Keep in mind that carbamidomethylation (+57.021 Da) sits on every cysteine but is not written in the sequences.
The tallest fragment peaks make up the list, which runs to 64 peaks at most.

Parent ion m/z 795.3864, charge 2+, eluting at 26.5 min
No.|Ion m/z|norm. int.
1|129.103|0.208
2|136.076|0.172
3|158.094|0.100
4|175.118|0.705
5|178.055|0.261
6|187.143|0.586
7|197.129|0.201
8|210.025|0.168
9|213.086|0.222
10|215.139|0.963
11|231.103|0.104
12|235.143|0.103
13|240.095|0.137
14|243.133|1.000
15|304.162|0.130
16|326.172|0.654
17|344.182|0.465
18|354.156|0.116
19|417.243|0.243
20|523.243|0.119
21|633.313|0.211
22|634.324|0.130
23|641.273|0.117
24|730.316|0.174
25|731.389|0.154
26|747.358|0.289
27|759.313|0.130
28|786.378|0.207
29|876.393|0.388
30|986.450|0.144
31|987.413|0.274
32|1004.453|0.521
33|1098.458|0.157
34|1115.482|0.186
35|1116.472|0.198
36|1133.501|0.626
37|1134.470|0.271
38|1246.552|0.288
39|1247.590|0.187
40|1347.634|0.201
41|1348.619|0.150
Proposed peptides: {"LETLEQENSELER": "very high"}
Modified residues: none; Molecular formula: C65H108N18O28; Precursor mass error: +0.1 ppm; Cleavages seen: 10 of 12; Protein: Girdin (Ccdc88a, Q5SNZ0); Species: Mus musculus; Residues whose order the peaks leave open: L1-E2, S9-E10
Peak labels: y1-NH3 (158.094); y1 (175.118); a2 (215.139); b2 (243.133); y2 (304.162); b3-H2O (326.172); b3 (344.182); y3 (417.243); y5 (633.313); y12-NH3^2+ (730.316); y6 (747.358); prec-H2O^2+ (786.378); y7 (876.393); y8-H2O (986.450); y8 (1004.453); y9-H2O (1115.482); y9-NH3 (1116.472); y9 (1133.501); y11 (1347.634)

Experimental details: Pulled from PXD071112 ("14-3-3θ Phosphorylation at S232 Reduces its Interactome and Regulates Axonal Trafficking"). The sample derives from Mus musculus. Experimental condition: material: cerebral cortex; genotype: 14-3-3θ S232D knock-in; sex: male; time: 3 months of age; extract: anti-14-3-3θ immunoprecipitation. The digestion used trypsin. Mass spectrometer LTQ Orbitrap Velos, fragmentation HCD.